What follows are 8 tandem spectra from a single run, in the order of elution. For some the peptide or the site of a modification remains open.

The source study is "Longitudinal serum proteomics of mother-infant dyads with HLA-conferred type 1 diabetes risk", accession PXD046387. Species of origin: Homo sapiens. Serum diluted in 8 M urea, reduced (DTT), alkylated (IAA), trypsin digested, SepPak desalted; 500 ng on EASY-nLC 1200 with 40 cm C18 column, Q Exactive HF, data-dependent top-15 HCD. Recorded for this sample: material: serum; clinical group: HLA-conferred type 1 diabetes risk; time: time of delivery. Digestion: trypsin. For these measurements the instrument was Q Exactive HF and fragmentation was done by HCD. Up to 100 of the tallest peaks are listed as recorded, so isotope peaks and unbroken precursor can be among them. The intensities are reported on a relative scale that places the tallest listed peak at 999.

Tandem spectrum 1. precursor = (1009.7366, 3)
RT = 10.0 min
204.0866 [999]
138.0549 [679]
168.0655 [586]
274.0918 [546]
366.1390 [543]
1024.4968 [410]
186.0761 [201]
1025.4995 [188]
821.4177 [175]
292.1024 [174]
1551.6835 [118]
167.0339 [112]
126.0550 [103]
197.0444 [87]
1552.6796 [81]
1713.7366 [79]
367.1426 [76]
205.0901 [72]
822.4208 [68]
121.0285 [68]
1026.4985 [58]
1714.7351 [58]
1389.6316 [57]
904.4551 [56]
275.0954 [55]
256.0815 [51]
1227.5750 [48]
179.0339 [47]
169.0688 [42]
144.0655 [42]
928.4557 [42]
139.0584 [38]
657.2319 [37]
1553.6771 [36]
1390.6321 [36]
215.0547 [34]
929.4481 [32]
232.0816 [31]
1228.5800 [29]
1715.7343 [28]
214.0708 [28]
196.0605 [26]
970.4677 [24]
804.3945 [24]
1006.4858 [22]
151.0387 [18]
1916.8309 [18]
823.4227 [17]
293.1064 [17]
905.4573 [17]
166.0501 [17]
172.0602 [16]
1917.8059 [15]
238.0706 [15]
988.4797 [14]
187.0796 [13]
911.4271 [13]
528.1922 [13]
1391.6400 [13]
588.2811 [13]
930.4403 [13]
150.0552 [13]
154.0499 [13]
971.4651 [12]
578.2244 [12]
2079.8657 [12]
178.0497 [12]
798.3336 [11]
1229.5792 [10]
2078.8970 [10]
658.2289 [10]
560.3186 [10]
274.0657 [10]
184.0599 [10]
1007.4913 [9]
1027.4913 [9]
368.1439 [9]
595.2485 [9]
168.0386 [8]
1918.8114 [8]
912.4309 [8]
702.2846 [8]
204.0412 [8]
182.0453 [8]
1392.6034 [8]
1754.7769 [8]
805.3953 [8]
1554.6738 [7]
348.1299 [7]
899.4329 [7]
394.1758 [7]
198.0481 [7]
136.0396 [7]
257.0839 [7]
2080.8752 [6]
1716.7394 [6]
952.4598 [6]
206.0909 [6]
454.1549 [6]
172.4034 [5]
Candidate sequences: no reliable match

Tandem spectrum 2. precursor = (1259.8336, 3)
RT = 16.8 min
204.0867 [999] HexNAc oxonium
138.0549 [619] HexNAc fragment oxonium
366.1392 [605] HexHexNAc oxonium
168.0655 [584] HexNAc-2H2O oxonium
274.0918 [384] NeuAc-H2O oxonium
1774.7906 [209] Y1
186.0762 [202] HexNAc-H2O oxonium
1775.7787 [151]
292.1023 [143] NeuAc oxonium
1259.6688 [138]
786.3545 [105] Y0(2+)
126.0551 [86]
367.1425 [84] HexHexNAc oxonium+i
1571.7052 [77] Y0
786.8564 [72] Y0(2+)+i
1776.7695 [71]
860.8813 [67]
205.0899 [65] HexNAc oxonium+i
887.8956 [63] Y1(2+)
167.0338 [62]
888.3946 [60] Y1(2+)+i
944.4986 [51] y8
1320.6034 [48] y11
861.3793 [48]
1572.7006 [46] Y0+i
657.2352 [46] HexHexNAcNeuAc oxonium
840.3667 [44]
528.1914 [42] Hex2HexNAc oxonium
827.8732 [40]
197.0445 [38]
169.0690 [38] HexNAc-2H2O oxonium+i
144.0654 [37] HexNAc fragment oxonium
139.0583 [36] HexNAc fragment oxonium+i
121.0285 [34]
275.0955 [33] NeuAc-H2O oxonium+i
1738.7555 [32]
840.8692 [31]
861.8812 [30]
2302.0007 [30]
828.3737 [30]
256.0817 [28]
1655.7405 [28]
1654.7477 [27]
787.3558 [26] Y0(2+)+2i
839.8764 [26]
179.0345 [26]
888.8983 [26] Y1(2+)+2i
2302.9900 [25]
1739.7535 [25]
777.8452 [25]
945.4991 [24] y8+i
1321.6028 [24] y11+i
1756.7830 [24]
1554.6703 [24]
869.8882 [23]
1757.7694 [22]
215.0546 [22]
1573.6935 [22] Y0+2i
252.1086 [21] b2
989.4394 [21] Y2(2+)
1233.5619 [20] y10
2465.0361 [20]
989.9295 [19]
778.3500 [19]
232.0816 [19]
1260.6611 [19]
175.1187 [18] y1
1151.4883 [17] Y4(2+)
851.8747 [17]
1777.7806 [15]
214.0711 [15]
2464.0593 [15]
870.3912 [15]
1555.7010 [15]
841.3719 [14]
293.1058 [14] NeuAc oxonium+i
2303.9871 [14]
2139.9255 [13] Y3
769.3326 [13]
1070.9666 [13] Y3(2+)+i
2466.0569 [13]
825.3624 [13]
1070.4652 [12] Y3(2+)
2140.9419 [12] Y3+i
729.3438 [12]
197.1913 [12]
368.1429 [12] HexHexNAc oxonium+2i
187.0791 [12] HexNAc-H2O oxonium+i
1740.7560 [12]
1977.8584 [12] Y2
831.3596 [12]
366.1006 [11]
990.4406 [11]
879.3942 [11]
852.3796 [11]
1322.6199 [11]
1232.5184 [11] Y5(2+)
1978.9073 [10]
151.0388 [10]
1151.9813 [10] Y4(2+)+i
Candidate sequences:
  N[Glycan:HexNAc4Hex5NeuAc2]HSC[Carbamidomethyl]EPC[Carbamidomethyl]QTLAVR with an M+1 precursor (0.90)

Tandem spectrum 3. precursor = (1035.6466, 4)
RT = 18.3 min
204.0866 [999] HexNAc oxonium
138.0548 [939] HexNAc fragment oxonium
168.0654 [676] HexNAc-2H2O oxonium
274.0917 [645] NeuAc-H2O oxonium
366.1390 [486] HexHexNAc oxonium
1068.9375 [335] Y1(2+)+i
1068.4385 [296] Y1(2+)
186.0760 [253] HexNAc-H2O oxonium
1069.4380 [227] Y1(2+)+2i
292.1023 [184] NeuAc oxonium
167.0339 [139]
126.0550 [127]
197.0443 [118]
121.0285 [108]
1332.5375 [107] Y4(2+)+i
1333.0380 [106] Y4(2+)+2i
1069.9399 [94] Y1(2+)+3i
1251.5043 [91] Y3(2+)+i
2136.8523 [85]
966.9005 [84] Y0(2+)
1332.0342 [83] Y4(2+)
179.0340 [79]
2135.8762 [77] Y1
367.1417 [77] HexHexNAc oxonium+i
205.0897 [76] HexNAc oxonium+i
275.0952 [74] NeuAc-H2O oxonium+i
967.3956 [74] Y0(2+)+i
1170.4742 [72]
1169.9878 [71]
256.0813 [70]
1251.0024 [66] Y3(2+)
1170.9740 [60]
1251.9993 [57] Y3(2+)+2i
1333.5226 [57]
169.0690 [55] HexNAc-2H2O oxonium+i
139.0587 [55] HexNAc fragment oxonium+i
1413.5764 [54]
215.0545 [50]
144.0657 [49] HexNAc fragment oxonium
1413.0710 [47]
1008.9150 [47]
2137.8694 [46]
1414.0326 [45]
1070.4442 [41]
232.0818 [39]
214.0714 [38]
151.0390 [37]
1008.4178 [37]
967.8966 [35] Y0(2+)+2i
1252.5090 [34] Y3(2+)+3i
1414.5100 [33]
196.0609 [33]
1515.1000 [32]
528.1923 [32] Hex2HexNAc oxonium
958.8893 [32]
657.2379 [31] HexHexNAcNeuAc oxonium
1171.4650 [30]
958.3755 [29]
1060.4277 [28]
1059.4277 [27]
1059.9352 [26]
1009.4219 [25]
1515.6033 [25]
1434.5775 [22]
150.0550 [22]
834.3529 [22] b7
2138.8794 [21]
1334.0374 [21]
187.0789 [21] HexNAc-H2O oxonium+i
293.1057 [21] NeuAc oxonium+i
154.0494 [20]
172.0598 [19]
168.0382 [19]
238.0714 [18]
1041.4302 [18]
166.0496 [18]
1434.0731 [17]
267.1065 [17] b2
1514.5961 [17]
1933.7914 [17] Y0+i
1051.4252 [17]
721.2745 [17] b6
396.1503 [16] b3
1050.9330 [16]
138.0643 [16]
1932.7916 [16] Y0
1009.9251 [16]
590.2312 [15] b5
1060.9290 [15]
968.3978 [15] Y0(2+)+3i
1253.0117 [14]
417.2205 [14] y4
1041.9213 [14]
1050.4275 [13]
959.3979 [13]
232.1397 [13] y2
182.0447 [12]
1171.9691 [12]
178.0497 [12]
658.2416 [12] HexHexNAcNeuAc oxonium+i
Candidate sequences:
  HEEGHMLN[Glycan:HexNAc4Hex5NeuAc2]C[Carbamidomethyl]TC[Carbamidomethyl]FGQGR with an M+2 precursor (0.90)

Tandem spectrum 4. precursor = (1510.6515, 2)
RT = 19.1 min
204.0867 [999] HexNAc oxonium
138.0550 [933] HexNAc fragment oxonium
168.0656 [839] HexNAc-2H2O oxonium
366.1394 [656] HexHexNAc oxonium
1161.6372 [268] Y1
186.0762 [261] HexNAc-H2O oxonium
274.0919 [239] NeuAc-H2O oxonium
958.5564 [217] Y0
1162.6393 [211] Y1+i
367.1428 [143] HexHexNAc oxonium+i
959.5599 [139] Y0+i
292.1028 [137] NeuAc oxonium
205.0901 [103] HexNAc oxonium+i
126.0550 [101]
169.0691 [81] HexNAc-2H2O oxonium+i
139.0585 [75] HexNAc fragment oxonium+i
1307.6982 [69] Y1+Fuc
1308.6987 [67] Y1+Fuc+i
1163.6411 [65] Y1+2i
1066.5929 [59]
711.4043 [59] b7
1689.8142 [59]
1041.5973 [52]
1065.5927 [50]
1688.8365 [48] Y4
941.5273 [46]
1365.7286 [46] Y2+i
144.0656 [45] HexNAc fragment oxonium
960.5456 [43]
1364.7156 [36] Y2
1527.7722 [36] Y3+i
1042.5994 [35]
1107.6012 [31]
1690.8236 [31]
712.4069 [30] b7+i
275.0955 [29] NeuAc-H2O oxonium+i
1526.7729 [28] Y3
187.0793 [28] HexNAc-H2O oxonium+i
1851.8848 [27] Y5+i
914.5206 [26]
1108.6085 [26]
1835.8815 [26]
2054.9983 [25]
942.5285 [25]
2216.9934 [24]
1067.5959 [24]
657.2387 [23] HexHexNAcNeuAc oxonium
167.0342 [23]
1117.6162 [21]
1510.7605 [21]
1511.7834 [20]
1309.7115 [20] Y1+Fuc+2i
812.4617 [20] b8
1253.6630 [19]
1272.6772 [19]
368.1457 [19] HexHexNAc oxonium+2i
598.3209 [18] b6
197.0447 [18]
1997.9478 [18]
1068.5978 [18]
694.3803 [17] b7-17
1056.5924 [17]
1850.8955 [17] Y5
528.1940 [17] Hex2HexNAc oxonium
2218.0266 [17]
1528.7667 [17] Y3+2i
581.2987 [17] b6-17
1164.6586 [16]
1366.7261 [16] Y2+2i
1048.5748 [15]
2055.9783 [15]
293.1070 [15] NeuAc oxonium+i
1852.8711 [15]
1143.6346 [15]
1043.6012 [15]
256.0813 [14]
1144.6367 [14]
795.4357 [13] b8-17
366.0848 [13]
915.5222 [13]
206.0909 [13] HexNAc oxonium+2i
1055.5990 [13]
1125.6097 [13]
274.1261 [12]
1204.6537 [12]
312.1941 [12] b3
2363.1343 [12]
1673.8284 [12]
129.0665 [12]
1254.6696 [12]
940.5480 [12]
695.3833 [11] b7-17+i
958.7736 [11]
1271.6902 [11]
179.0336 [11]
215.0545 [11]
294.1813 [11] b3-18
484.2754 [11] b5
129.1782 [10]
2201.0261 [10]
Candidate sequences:
  TPLTAN[Glycan:HexNAc4Hex5Fuc1NeuAc1]ITK with an M+2 precursor (0.90)

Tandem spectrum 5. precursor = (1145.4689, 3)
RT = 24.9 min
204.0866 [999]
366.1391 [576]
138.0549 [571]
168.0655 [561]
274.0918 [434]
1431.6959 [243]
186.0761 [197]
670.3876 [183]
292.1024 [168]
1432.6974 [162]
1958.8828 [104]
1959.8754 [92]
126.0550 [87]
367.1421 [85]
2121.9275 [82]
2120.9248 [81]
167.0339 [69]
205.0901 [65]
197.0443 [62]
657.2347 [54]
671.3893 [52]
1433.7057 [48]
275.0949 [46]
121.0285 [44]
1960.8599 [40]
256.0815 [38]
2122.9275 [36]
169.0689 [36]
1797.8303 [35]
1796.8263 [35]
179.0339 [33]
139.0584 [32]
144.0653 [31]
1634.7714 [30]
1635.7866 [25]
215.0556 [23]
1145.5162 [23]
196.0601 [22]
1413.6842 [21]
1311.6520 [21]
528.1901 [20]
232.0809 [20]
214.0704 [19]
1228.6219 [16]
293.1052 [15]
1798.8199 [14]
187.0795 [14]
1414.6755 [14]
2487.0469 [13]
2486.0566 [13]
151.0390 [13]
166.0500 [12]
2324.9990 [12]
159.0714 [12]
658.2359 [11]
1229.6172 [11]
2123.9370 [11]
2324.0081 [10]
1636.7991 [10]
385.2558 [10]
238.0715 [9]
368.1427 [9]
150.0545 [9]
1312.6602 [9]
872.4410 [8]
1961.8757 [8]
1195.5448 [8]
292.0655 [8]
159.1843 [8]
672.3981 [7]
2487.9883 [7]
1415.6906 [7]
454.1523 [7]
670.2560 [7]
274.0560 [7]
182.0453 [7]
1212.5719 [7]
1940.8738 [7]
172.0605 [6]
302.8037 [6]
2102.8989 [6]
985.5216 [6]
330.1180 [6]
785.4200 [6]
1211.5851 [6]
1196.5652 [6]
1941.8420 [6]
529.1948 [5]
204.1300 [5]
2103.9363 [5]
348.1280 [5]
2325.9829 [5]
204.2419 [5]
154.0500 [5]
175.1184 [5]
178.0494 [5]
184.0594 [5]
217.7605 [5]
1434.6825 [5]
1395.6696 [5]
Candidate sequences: no reliable match

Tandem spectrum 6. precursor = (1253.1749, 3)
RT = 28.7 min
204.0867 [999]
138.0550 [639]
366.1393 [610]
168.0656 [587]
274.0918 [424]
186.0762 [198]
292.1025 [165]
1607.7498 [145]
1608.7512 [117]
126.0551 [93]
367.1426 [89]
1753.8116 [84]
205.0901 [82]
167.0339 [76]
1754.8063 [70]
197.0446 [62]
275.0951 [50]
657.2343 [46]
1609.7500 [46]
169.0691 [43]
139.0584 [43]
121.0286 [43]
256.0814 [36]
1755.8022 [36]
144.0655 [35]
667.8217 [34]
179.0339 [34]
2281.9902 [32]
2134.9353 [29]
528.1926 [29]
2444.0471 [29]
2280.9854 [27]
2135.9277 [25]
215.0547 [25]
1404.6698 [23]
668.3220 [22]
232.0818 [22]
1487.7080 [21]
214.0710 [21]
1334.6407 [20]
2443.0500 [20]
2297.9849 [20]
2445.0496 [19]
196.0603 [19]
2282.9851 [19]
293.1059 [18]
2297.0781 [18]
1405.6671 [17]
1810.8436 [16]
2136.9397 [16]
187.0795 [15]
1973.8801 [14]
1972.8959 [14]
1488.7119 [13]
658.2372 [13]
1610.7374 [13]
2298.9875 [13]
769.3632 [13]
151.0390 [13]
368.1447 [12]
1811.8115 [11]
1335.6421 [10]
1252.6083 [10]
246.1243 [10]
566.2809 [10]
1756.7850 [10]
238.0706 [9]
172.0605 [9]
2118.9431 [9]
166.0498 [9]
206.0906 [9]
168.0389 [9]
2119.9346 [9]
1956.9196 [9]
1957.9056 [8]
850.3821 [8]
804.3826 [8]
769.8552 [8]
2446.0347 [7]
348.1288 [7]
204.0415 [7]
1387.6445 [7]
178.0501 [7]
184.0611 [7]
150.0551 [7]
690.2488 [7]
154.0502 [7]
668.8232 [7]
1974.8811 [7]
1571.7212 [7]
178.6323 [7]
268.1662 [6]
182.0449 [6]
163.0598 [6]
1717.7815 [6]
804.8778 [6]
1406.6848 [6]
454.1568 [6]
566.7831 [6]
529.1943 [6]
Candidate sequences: unknown

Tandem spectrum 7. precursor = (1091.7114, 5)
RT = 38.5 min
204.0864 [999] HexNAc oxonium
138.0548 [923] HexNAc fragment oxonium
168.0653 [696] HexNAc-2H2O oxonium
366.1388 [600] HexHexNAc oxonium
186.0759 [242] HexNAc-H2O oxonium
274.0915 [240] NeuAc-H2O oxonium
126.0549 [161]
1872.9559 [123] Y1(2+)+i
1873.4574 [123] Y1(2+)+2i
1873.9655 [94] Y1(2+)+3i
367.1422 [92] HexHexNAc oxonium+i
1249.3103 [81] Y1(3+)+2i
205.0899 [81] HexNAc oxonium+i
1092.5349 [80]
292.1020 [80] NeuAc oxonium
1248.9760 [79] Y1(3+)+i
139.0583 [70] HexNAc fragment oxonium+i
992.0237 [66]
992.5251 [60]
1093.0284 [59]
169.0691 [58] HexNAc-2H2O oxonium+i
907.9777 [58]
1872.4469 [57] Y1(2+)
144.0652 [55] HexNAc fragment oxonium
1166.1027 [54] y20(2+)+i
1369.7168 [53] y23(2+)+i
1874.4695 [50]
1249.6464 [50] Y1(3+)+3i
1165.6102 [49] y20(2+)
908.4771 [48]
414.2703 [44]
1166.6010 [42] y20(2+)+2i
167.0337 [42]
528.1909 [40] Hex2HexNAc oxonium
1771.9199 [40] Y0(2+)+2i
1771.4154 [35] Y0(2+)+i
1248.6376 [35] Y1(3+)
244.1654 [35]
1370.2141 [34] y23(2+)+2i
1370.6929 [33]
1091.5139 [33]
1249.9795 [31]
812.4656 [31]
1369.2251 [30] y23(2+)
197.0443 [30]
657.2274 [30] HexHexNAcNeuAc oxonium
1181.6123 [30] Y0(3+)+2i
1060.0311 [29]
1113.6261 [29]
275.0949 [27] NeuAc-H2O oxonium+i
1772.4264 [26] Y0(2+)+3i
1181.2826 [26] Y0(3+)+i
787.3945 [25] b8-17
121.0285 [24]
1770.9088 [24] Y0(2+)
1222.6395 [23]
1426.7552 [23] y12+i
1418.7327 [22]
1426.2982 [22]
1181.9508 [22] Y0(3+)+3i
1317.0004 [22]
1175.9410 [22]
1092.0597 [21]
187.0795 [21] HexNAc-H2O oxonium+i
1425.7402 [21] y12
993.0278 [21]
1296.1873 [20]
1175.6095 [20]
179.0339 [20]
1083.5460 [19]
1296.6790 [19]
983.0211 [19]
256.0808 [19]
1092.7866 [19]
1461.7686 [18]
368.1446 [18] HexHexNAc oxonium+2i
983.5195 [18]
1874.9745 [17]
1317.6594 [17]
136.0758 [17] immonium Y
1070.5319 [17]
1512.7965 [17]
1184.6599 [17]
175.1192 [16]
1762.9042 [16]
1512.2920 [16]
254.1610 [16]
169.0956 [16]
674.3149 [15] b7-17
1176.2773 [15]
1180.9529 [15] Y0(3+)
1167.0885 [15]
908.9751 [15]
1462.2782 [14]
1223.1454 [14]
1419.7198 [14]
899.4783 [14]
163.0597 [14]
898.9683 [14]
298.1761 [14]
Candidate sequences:
  YLGN[Glycan:HexNAc4Hex5NeuAc1]ATAIFFLPDEGKLQHLENELTHDIITK (0.90)

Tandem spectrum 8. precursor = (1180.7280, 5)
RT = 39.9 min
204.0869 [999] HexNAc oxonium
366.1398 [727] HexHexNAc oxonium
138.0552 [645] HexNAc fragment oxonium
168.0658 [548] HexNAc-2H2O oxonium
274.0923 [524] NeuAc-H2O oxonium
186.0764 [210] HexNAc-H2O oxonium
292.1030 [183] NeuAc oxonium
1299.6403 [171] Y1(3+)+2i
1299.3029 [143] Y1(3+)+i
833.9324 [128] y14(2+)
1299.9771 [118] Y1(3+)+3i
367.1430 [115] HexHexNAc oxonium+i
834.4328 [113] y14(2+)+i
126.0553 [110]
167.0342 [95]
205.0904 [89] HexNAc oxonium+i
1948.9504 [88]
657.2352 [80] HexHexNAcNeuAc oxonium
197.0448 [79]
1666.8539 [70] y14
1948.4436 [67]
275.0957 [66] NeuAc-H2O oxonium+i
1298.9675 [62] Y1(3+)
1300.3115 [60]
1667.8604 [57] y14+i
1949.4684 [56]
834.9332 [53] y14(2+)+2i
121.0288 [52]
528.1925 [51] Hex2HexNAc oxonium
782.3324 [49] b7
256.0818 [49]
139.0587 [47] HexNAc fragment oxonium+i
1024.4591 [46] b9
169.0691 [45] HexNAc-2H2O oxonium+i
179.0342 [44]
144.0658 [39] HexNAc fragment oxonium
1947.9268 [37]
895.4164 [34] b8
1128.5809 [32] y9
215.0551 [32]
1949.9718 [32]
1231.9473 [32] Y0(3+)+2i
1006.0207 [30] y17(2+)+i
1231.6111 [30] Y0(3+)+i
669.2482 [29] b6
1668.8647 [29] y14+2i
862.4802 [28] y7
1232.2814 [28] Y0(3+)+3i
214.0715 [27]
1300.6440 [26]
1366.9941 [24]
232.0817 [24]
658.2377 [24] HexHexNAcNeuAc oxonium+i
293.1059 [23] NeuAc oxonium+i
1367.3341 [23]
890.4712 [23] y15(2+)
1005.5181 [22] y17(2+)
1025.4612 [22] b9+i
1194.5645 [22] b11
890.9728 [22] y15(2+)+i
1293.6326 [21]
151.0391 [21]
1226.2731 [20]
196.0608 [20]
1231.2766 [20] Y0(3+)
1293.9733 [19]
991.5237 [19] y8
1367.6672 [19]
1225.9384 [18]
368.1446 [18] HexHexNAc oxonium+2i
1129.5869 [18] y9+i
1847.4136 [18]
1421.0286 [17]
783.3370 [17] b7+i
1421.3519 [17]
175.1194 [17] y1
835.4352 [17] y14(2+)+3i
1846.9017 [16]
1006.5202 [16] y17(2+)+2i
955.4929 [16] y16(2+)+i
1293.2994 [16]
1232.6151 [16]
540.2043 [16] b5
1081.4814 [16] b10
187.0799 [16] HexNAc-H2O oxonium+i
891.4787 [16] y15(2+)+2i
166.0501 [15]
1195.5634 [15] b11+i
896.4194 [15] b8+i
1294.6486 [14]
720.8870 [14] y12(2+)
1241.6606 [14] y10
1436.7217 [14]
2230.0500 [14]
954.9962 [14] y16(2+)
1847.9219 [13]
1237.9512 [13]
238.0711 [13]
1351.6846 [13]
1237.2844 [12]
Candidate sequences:
  ADTHDEILEGLNFNLTEIPEAQIHEGFQELLR, glycosylated (about 2206 Da of glycan, composition uncertain), taking the precursor as the M+2 isotope peak (0.90)